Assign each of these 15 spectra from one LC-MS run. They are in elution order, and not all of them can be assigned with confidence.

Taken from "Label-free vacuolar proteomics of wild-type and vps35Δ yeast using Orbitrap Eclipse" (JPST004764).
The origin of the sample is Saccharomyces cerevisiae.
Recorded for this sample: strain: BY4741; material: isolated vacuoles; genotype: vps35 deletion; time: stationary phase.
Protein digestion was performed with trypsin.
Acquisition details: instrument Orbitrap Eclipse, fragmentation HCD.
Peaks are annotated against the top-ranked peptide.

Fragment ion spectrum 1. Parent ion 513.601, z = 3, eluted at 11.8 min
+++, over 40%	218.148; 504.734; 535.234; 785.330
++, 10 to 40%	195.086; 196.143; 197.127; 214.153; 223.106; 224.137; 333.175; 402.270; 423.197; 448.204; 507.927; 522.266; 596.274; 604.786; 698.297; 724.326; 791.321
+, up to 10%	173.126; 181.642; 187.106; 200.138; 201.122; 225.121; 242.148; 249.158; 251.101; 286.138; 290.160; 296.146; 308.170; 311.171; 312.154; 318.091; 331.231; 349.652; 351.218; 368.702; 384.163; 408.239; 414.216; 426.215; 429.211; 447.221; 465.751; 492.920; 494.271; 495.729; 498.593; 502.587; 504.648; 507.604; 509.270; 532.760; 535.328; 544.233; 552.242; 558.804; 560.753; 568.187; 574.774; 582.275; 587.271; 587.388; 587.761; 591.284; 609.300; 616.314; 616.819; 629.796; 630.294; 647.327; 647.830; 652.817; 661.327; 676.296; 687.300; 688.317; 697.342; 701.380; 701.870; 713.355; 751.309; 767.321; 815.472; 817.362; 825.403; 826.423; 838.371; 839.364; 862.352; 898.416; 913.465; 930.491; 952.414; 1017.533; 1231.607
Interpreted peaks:
- y2 +AK, 218.148
- y3 +L, 331.231
- y4 +A, 402.270
- y5 +K[+57.0215], 587.388
- y6(2+) +N, 351.218
- y7 +N, 815.472
- y7(2+), 408.239
- y8 +D, 930.491
- y8(2+), 465.751
- y9 +S, 1017.533
- y9(2+), 509.270
- y10(2+) +V, 558.804
- y11 +D, 1231.607
- y11(2+), 616.314
- y13(2+) +GI, 701.380
- b2 +HG, 195.086
- b3 +I, 308.170
- b4 +D, 423.197
- b5 +V, 522.266
- b6 +S, 609.300
- b7 +D, 724.326
- b8 +N, 838.371
- b9 +N, 952.414
- b11(2+) +K[+57.0215]A, 604.786
- b12(2+) +L, 661.327
- y2-H2O, 200.138
- y2-NH3, 201.122
- y8-NH3, 913.465
- b3-H2O, 290.160
- b6-H2O, 591.284
- b6-H2O(2+), 296.146
- b10-NH3(2+), 560.753
- b11-NH3(2+), 596.274
- b12-NH3(2+), 652.817
- a5, 494.271
- parent-H2O(3+), 507.604
- parent-NH3(3+), 507.927
- GID internal, 286.138
- y11(2+) M+1, 616.819
Candidates: {"HGIDVSDNNK[+57.0215]ALAK": "highly likely"}

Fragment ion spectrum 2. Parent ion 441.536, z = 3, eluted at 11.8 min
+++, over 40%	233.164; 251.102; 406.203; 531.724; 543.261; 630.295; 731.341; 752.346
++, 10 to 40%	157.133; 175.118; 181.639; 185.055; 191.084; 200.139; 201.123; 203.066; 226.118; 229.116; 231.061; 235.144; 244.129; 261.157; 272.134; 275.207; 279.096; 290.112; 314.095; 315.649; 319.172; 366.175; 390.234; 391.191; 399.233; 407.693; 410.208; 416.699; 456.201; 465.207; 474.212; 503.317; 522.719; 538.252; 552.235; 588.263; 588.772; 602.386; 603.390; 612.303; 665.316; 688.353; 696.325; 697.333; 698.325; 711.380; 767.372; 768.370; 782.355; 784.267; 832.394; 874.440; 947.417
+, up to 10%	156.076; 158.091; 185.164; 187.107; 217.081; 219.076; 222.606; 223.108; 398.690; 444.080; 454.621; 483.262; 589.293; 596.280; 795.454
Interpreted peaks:
- y1 +R, 175.118
- y3 +GS, 319.172
- y4 +S, 406.203
- y5 +H, 543.261
- y5(2+), 272.134
- y6 +S, 630.295
- y6(2+), 315.649
- y7 +T, 731.341
- y7(2+), 366.175
- y8 +T, 832.394
- y8(2+), 416.699
- y9 +D, 947.417
- y9(2+), 474.212
- y10(2+) +D, 531.724
- y11(2+) +L, 588.263
- b2 +FL, 261.157
- y1-NH3, 158.091
- y8-H2O(2+), 407.693
- y9-H2O(2+), 465.207
- y10-H2O(2+), 522.719
- a2, 233.164
- LD-CO internal, 201.123
- DD-CO internal, 203.066
- DT internal, 217.081
- LD internal, 229.116
- DD internal, 231.061
Candidates: {"FLDDTTSHSGSR": "almost certain"}

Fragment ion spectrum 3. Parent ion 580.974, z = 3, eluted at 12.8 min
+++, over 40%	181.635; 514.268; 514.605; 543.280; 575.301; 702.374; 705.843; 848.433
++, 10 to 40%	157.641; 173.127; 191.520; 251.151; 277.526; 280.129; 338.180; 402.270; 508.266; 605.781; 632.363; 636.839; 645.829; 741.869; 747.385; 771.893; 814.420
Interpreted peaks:
- y4, 402.270
- y6 +TE, 632.363
- y7 +D, 747.385
- y8 +T, 848.433
- y11(2+) +EK[+57.0215]Q, 645.829
- y12(2+) +L, 702.374
- y13(3+) +H, 514.268
- y14(2+) +S, 814.420
- y14(3+), 543.280
- b3 +LSH, 338.180
- b12(2+), 705.843
- a2, 173.127
- parent-NH3(3+), 575.301
- HL internal, 251.151
- y13(3+) M+1, 514.605
Candidates: {"LSHLEK[+57.0215]QTDTEAAIK": "more likely than not", "LSHLE[+57.0215]KQTDTEAAIK": "less likely"}
Same sequence; the site is what is uncertain.

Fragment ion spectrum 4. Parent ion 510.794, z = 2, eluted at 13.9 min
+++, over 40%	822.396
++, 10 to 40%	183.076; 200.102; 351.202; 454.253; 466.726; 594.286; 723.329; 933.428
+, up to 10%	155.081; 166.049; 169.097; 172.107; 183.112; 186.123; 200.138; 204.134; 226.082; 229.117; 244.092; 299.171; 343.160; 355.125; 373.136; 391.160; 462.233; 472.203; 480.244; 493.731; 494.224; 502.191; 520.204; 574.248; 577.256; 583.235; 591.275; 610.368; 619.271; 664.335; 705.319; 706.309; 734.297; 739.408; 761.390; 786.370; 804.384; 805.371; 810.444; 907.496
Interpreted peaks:
- y5, 610.368
- y6 +E, 739.408
- y7 +A, 810.444
- y8 +P, 907.496
- y8(2+), 454.253
Candidates: {"IPAEHLNVK": "more likely than not"}

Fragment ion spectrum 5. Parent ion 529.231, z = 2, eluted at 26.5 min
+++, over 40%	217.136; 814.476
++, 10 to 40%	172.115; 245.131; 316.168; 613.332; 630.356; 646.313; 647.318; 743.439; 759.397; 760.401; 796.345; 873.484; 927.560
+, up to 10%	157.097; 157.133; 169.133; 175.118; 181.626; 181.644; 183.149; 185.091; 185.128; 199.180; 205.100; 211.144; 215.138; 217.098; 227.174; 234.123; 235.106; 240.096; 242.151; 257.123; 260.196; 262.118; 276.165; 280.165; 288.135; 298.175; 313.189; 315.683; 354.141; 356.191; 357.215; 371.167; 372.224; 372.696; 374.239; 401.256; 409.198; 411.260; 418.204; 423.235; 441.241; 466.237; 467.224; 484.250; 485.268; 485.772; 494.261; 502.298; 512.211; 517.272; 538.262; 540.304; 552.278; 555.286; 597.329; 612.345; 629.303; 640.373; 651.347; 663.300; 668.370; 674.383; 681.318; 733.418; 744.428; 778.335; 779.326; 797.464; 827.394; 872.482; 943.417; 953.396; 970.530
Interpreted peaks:
- y1 +R, 175.118
- y2 +T, 276.165
- y3 +F, 423.235
- y4 +E, 552.278
- y5 +E, 681.318
- y6 +D, 796.345
- y7 +F, 943.417
- b2 +NF, 262.118
- y5-H2O, 663.300
- y6-H2O, 778.335
- y6-NH3, 779.326
- a2, 234.123
Candidates: {"NFDEEFTR": "highly likely"}

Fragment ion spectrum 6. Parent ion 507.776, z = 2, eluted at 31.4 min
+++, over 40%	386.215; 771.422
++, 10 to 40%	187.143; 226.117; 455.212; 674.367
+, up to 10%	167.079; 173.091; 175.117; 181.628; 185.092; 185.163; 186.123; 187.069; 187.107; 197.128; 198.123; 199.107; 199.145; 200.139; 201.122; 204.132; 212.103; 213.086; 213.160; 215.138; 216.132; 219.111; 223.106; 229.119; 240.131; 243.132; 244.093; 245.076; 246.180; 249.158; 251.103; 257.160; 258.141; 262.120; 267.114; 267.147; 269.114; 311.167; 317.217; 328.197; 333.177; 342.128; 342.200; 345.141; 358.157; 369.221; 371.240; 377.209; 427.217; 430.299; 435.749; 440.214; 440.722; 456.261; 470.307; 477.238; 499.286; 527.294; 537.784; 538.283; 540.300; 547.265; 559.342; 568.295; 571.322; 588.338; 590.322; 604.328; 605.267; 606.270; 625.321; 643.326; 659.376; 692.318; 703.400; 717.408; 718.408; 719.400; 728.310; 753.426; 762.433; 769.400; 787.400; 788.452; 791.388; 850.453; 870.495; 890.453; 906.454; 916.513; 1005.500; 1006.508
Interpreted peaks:
- y2 +GK, 204.132
- y3 +L, 317.217
- y4 +L, 430.299
- y5 +E, 559.342
- y6 +D, 674.367
- y7 +P, 771.422
- y7(2+), 386.215
- y8 +V, 870.495
- y8(2+), 435.749
- y2-H2O, 186.123
- y2-NH3, 187.107
- y7-H2O(2+), 377.209
- b3-H2O, 226.117
- a3, 216.132
- PD-CO internal, 185.092
- VP internal, 197.128
- PD internal, 213.086
- EL-CO internal, 215.138
- EL internal, 243.132
- DE internal, 245.076
- PDE internal, 342.128
- DEL internal, 358.157
- PDEL internal, 455.212
- PDELL internal, 568.295
- PDELLG internal, 625.321
Candidates: {"GSVPDELLGK": "almost certain"}

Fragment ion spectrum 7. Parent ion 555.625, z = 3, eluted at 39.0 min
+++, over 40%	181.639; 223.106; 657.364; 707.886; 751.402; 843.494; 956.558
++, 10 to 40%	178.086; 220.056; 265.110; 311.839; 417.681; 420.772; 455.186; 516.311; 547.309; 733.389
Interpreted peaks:
- y5, 516.311
- y8 +DVL, 843.494
- y12(2+), 657.364
- y13(2+) +T, 707.886
- y14(2+) +S, 751.402
- a2, 223.106
Candidates: {"YSTYGHIDVLAQAVK": "highly likely"}

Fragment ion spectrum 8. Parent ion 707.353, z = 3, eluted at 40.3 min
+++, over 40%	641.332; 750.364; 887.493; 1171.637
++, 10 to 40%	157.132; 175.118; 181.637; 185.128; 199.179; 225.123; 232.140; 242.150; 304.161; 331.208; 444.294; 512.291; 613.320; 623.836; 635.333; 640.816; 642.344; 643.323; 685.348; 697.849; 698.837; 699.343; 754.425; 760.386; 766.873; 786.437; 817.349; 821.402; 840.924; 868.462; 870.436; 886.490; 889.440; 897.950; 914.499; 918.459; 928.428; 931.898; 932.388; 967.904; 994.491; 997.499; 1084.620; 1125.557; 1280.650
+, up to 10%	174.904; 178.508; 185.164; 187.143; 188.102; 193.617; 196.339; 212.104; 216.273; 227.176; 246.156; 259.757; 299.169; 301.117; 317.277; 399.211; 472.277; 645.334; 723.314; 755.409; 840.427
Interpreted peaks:
- y1 +R, 175.118
- y3 +HS, 399.211
- y4 +I, 512.291
- y5 +E, 641.332
- y6 +L, 754.425
- y7 +N, 868.462
- y8 +E, 997.499
- y9 +Q, 1125.557
- y11(2+) +PF, 685.348
- b4, 472.277
- b5 +Y, 635.333
- b6 +D, 750.364
- b8 +PF, 994.491
Candidates: {"KTELYDPFQENLEIHSR selected as M+1": "almost certain"}

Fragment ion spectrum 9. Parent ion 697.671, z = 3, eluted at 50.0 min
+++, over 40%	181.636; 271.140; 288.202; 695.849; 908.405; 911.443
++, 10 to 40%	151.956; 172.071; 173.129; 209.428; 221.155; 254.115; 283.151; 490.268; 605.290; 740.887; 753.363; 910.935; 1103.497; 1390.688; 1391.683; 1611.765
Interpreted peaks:
- y2 +IR, 288.202
- y4 +SD, 490.268
- y5 +D, 605.290
- y11, 1390.688
- y11(2+), 695.849
- y12(2+) +D, 753.363
- y15(2+) +DSL, 910.935
- b2 +NG, 172.071
- b3 +V, 271.140
- b3-NH3, 254.115
- y15(2+) M+1, 911.443
- y11 M+1, 1391.683
Candidates: {"NGVDSLDPFDQIK[+57.0215]DSDIR": "about even"}

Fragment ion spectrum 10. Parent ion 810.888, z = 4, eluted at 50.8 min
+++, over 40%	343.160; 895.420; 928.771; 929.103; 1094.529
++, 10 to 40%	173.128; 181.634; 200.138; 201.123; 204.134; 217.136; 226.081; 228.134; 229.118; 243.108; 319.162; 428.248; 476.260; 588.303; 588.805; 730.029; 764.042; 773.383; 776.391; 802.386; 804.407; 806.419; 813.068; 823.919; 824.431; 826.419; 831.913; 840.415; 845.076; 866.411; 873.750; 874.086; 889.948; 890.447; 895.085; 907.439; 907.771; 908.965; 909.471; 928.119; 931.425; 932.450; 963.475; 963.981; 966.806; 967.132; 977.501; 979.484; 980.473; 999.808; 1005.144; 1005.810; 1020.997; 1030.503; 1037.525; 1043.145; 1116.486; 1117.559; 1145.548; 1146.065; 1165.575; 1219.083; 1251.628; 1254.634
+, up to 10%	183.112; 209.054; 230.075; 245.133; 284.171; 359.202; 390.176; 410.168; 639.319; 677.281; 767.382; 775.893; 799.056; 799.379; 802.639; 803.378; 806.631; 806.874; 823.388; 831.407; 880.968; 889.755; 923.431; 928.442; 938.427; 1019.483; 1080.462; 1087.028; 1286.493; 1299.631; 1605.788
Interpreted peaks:
- y6(2+), 359.202
- y10(2+), 588.303
- y15(2+), 823.919
- y17(2+) +GL, 908.965
- y18(2+) +H, 977.501
- y20(2+) +SM[+15.9949], 1094.529
- y20(3+), 730.029
- y24(3+), 895.085
- y25(3+) +T, 928.771
- b2 +LD, 229.118
- b3 +N, 343.160
- b16-H2O(2+), 895.420
- b17-NH3(2+), 931.425
- a2, 201.123
- y10(2+) M+1, 588.805
- y17(2+) M+1, 909.471
- y25(3+) M+1, 929.103
Candidates: {"LDNLTSC[+57.0215]FTSM[+15.9949]HGLTLAADTEIDRESGIR selected as M+1": "highly likely"}

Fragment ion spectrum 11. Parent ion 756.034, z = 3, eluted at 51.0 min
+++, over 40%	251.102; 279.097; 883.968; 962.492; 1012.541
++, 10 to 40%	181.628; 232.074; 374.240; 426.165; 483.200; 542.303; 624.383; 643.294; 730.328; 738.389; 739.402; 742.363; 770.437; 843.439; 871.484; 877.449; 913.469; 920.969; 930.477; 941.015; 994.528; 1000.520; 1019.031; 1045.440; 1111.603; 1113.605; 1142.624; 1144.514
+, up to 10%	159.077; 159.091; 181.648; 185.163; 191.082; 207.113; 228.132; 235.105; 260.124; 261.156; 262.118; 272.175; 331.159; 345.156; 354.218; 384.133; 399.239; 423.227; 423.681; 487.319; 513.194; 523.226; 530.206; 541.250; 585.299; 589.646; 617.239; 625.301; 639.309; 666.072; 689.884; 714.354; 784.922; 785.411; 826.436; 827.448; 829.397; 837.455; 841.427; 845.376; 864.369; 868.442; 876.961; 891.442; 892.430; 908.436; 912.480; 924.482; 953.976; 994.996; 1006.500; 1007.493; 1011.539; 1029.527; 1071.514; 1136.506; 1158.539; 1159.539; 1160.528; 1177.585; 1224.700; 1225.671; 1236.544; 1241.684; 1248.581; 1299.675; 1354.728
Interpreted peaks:
- y2 +NK, 261.156
- y3 +L, 374.240
- y4 +L, 487.319
- y5 +H, 624.383
- y6 +N[+0.9840], 739.402
- y7 +S, 826.436
- y8 +S, 913.469
- y9 +V, 1012.541
- y10 +V, 1111.603
- y11 +L, 1224.700
- y14(2+) +SEE, 785.411
- y16(2+) +PS, 877.449
- y17(2+) +S, 920.969
- b2 +DY, 279.097
- b3 +F, 426.165
- b4 +S, 513.194
- y9-H2O, 994.528
- y16-H2O(2+), 868.442
- b11-H2O, 1236.544
- a2, 251.102
- PSSEE internal, 530.206
- PSSEEL internal, 643.294
Candidates: {"DYFSPSSEELVVSSN[+0.9840]HLLNK": "almost certain"}

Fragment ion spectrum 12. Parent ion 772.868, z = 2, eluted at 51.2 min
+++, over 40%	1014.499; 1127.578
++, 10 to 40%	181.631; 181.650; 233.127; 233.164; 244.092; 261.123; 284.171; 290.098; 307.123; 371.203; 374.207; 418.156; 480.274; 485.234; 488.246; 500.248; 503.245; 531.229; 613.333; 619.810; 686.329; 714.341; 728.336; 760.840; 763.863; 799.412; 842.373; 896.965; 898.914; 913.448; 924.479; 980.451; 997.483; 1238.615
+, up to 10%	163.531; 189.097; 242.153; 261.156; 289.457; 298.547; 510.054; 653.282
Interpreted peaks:
- y2 +HK, 284.171
- y3 +S, 371.203
- y4 +E, 500.248
- y5 +L, 613.333
- y6 +W, 799.412
- y7 +N, 913.448
- y8 +T, 1014.499
- y9 +L, 1127.578
- b3 +SSD, 290.098
- b4 +Q, 418.156
- y8-NH3, 997.483
- y10-NH3, 1238.615
- y10-NH3(2+), 619.810
- parent-H2O(2+), 763.863
- DQ internal, 244.092
Candidates: {"SSDQLTNWLESHK": "almost certain"}

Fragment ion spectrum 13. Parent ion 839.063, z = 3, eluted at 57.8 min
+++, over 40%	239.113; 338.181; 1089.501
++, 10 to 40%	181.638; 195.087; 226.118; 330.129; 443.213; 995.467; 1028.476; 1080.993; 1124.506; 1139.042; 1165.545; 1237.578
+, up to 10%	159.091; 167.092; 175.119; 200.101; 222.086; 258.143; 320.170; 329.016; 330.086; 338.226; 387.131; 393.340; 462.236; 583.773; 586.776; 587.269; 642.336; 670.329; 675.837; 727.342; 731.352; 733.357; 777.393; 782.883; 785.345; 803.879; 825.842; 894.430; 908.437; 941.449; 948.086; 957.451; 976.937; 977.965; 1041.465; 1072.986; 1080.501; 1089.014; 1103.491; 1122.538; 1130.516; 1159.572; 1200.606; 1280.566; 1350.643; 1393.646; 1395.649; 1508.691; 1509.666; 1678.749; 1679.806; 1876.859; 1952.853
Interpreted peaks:
- y3 +WEK, 462.236
- y7, 941.449
- y8 +S, 1028.476
- y9 +H, 1165.545
- y10 +D, 1280.566
- y11 +I, 1393.646
- y12 +D, 1508.691
- y18(2+), 1089.501
- y19(2+) +V, 1139.042
- b2 +TH, 239.113
- b3 +V, 338.181
- b8, 894.430
- b10 +ID, 1122.538
- b12 +ID, 1350.643
- y2-H2O, 258.143
- y18-H2O(2+), 1080.501
- y18-NH3(2+), 1080.993
- y19-NH3(2+), 1130.516
- b3-H2O, 320.170
- PQ[+0.9840]C[+57.0215] internal, 387.131
- imm(W), 159.091
Candidates: {"THVPQ[+0.9840]C[+57.0215]LGIDIDHSFGFQWEK": "highly likely"}

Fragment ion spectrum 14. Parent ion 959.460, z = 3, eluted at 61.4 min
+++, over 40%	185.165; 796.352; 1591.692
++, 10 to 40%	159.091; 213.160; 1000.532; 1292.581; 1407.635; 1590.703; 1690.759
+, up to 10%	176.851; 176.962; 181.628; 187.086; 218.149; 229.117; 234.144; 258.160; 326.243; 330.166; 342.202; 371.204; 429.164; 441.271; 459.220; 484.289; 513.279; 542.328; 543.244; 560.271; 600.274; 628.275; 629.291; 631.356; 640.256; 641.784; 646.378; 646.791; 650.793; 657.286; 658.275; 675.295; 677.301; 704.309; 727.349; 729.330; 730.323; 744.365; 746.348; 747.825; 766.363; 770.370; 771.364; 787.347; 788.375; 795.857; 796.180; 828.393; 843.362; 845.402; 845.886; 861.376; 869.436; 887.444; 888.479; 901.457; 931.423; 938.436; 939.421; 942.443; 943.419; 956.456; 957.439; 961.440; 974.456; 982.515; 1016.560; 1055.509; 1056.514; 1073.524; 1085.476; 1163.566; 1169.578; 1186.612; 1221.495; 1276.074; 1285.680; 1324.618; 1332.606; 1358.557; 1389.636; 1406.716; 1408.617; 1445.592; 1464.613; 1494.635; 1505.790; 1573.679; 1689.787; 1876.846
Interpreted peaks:
- y2 +AK, 218.149
- y6, 646.378
- y9 +QEL, 1016.560
- y12 +DQF, 1406.716
- y13 +V, 1505.790
- b6, 766.363
- b9 +N[+0.9840]GF, 1085.476
- b9(2+), 543.244
- b10(2+) +N, 600.274
- b11(2+) +T, 650.793
- y5-NH3, 542.328
- y16-H2O(2+), 887.444
- b11-H2O(2+), 641.784
- b12-H2O(2+), 677.301
Candidates: {"HHQTYVN[+0.9840]GFNTAVDQFQELSDLLAK": "about even"}

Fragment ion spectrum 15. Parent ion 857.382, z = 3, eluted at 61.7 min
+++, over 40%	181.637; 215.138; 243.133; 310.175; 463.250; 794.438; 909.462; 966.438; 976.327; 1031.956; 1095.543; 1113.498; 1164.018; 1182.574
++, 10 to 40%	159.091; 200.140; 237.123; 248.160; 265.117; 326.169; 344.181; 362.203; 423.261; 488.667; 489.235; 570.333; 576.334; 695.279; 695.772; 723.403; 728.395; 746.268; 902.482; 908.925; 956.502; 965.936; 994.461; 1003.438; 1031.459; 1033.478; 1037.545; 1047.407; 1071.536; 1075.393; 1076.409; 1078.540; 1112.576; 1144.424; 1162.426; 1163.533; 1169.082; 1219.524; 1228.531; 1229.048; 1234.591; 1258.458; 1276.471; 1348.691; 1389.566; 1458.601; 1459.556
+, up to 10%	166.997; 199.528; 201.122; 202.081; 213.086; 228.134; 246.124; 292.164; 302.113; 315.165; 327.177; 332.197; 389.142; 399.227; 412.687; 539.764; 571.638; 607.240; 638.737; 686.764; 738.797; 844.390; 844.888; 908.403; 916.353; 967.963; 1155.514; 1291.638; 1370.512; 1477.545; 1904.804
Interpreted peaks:
- y2 +YK, 310.175
- y3 +I, 423.261
- y4 +F, 570.333
- y6 +SA, 728.395
- y8 +DI, 956.502
- y9 +D, 1071.536
- y10 +Y, 1234.591
- y16(2+), 965.936
- y17(2+) +M, 1031.459
- b2 +LE, 243.133
- b3 +T, 344.181
- y2-H2O, 292.164
- y20-NH3(2+), 1219.524
- b3-H2O, 326.169
- b4-H2O, 489.235
- a2, 215.138
- AFI internal, 332.197
- y16(2+) M+1, 966.438
- y17(2+) M+1, 1031.956
Candidates: {"LETYMDESDHLYDDISAFIYK selected as M+2": "highly likely"}